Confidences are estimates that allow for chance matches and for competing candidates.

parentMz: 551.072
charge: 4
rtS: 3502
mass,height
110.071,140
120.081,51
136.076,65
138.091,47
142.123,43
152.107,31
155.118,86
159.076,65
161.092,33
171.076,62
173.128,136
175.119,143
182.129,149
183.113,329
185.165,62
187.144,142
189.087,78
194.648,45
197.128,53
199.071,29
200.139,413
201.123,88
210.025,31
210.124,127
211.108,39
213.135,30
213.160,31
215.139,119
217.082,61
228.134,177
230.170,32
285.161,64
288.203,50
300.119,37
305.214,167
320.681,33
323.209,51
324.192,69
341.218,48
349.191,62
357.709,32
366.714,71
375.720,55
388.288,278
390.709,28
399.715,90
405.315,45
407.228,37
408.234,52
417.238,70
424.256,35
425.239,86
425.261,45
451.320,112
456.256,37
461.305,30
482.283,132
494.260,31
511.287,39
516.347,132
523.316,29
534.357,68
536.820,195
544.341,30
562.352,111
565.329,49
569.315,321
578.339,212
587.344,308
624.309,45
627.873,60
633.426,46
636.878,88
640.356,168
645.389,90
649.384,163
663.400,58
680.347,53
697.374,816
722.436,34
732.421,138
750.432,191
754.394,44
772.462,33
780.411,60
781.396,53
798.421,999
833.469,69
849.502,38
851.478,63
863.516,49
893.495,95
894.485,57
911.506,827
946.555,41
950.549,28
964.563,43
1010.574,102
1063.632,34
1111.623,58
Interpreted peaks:
H immonium 110.071
internal-TG 159.076
internal-TS-CO 161.092
internal-TS-H2O 171.076
internal-TV-CO 173.128
y1 175.119
internal-TV-H2O 183.113
internal-VL-CO 185.165
internal-LT-CO 187.144
internal-TS 189.087
internal-LT-H2O 197.128
internal-SE-H2O 199.071
a2 200.139
internal-TV 201.123
b2-H2O 210.124
b2-NH3 211.108
y3++ 213.135
internal-VL 213.160
internal-LT 215.139
internal-SE 217.082
b2 228.134
y5++ 285.161
y2 288.203
tag ion 305.214
y6++ 320.681
b3-H2O 323.209
b3-NH3 324.192
b3 341.218
y7++ 349.191
y8-H2O++ 390.709
y8++ 399.715
y3-NH3 408.234
b4-H2O 424.256
b4-NH3 425.239
y3 425.261
y9++ 456.256
y4 482.283
b5-H2O 511.287
internal-K[TMTpro]T-H2O 516.347
internal-K[TMTpro]T 534.357
b7-H2O++ 536.820
internal-EK[TMTpro]-H2O 544.341
internal-EK[TMTpro] 562.352
y5 569.315
y14+++ 587.344
internal-K[TMTpro]TV 633.426
b9-H2O++ 636.878
y6 640.356
internal-EK[TMTpro]T-H2O 645.389
internal-SEK[TMTpro] 649.384
internal-EK[TMTpro]T 663.400
y7-NH3 680.347
y7 697.374
internal-TSEK[TMTpro] 750.432
y12++ 772.462
y8-H2O 780.411
y8-NH3 781.396
y8 798.421
y9-H2O 893.495
y9-NH3 894.485
y9 911.506
y10 1010.574
y11 1111.623
First choice: QVLTSEK[TMTpro]TVLTGASGHLR (near certain)
Modified residues: a TMTpro tag on K7
Matched intensity: 78%
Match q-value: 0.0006
Source protein: Complement C3 (C3, P01027)
Protein positions: 68-85
Species: Mus musculus
Measured neutral mass: 2200.259 Da

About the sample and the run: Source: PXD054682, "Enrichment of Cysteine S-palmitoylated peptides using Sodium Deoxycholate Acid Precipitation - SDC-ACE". Species listed for the study: Acyrthosiphon pisum and Mus musculus. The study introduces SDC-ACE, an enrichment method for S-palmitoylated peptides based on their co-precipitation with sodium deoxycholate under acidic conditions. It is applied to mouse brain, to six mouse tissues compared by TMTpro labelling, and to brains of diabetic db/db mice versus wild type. Sample conditions: material: tissue membrane protein fraction (pooled TMT mix of six tissues); tmt channels: kidney, heart, brain, liver, brown adipose tissue, white adipose tissue (2 replicates each), tissue mixture; extract: SDC-ACE enriched de-palmitoylated peptides; method: TMTpro labelling, high pH RP fractionation, Orbitrap Exploris 480, HCD; fraction: high pH fraction 04. Digestion protease: trypsin. Fragmentation: HCD.